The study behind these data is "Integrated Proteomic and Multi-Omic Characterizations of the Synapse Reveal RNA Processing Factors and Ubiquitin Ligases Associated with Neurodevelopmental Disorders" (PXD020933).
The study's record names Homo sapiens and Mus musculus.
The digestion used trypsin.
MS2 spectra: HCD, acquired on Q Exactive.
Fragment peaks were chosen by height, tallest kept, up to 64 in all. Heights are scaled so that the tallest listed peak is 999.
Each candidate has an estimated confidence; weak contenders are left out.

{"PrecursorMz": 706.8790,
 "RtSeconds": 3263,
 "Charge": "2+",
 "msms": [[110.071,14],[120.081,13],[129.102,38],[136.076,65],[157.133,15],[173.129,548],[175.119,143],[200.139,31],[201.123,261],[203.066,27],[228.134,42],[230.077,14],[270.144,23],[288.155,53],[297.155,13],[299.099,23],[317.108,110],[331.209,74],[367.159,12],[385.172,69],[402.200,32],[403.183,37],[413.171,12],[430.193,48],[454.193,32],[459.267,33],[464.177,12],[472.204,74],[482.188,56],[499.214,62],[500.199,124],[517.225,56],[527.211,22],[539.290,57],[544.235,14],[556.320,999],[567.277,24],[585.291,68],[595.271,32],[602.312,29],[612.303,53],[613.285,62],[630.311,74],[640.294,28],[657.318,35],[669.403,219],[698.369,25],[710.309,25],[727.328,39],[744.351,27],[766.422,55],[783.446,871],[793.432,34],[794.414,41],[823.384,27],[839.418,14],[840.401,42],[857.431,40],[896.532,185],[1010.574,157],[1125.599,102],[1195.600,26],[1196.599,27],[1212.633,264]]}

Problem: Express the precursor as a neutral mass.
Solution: 1411.743 Da, obtained as 2 × (m/z − 1.00728).

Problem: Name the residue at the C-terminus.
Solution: Arginine, written R.

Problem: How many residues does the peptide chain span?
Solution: Number of residues: 13.

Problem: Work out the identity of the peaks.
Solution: 556.320 [y5], 783.446 [y7], 173.129 [a2], 1212.633 [y11], 201.123 [b2], 669.403 [y6], 896.532 [y8], 1010.574 [y9], 175.119 [y1], 500.199 [b5-NH3], 317.108 [SDN internal], 1125.599 [y10], 331.209 [y3], 630.311 [b6], 385.172 [b4-H2O], 613.285 [b6-NH3], 499.214 [b5-H2O], 539.290 [y5-NH3], 517.225 [b5], 766.422 [y7-NH3], 288.155 [b3], 612.303 [b6-H2O], 430.193 [LSDN internal], 228.134 [NI internal], 840.401 [b8-NH3], 857.431 [b8], 727.328 [b7-NH3], 403.183 [b4], 459.267 [y4], 200.139 [NI-CO internal], 602.312 [a6], 744.351 [b7], 1196.599 [y11-NH3 M+1], 203.066 [SD internal], 1195.600 [y11-NH3], 698.369 [precursor-NH3²⁺], 270.144 [b3-H2O], 299.099 [SDN-H2O internal], 839.418 [b8-H2O], 230.077 [DN internal]

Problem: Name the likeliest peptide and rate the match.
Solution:
* SLSDNINLPQGVR - 99%

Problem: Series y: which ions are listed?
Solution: y1, y3, y4, y5, y6, y7, y8, y9, y10 and y11.

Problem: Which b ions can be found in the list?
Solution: b2, b3, b4, b5, b6, b7 and b8.

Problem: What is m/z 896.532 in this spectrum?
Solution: The ion observed at m/z 896.532 is y8. It represents the last 8 residues (INLPQGVR), charge 1+.